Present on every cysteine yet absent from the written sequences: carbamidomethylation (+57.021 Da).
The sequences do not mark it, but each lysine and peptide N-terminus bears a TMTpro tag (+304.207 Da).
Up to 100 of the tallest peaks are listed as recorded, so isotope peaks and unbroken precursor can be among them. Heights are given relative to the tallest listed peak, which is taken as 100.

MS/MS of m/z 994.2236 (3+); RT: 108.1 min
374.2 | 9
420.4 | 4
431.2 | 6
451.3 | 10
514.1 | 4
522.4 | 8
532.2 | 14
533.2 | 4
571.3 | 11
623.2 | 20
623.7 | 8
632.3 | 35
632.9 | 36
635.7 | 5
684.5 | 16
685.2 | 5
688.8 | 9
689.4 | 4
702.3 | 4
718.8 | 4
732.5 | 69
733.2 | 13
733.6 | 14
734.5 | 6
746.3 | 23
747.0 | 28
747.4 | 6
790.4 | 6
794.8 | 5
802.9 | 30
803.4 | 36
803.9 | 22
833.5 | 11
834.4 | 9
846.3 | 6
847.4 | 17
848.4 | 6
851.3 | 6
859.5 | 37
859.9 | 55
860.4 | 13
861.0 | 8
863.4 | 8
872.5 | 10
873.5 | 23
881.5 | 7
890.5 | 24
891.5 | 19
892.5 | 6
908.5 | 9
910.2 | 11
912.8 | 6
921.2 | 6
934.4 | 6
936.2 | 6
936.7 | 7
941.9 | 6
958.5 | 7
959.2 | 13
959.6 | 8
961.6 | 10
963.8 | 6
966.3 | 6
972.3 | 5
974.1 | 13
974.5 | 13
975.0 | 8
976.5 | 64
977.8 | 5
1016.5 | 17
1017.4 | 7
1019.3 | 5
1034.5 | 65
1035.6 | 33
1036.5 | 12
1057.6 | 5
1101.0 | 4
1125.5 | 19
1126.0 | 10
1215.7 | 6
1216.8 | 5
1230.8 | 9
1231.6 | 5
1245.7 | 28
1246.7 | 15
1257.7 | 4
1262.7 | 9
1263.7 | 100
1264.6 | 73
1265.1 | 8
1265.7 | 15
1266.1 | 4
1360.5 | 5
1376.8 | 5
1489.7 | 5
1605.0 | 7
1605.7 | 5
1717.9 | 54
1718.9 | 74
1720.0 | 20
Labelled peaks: 451.3 y1 +K, 522.4 y2 +A, 732.5 y4 +PL, 833.5 y5 +T, 890.5 y6 +G, 1263.7 y9 +PFE, 632.3 y9++, 1376.8 y10 +I, 688.8 y10++, 1489.7 y11 +L, 974.5 y15++, 733.2 b4, 848.4 b5 +D, 1034.5 b7 +SV, 746.3 b11++, 803.4 b12++ +L, 1717.9 b13 +I, 859.9 b13++, 908.5 b14++ +P, 1125.5 b18++, 872.5 y6-H2O, 873.5 y6-NH3, 1245.7 y9-H2O, 1016.5 b7-H2O, 1017.4 b7-H2O iso1, 1035.6 b7 iso1, 1264.6 y9 iso1
Matches:
1) ELDADSVPVNFLIPFEGTPLAK (99%)
Modified residues: only the fixed ones
Error: +1.2 ppm
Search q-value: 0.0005
From protein: Biotin synthase (bioB, A0A291Q0Y7)
Protein's organism: Streptomyces formicae

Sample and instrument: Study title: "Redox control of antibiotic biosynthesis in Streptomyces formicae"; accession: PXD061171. Sample from Streptomyces formicae. Sample details: material: whole-cell biomass; medium: SFM agar; time: 5 days growth. Peptides were produced with trypsin as the protease. Mass spectrometer: Orbitrap Eclipse. Fragmentation method: CID. Fragments were measured at unit resolution, so match them within 0.5 m/z.